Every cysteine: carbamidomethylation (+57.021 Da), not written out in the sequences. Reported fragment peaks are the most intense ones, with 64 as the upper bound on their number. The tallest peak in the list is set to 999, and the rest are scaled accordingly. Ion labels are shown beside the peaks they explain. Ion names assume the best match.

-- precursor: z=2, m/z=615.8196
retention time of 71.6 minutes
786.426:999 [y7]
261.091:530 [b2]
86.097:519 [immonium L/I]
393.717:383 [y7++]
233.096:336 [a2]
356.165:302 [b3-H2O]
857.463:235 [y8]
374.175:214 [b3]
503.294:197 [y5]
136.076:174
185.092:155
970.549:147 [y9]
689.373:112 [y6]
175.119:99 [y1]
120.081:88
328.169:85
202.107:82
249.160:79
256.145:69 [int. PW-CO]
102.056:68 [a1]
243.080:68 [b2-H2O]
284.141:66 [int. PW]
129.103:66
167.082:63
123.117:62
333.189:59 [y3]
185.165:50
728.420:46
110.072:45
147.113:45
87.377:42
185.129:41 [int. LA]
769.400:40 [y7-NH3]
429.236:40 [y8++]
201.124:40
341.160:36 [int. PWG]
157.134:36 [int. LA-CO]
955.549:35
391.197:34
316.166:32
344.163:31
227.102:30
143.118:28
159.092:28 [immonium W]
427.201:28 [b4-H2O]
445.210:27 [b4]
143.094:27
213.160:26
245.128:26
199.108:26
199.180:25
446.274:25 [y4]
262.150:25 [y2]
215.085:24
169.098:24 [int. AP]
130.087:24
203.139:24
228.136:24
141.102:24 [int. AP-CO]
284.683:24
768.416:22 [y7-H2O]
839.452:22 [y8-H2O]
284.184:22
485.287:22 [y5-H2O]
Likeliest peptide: EMLAPWGLASR
Estimated probability: 99%
Alternatives: n/a
Calculated monoisotopic mass: 1229.6227 Da
Bond coverage: 9 of 10
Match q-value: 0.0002
From protein: Small heat shock protein heat shock protein 20 (HSP20, D7FUU6)
Taxon: Ectocarpus siliculosus
Stretches of unproven order: E1-M2

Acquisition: Sample origin: Ectocarpus siliculosus. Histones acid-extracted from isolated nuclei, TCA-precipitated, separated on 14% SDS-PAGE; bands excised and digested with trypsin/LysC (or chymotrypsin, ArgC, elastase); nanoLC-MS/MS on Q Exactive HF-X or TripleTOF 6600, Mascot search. Sample details: strain: Ec32; material: histones from isolated nuclei; extract: acid-extracted histones, SDS-PAGE gel band, protease digest. Enzyme used for proteolysis: trypsin. Instrument: Q Exactive HF-X; fragmentation: HCD.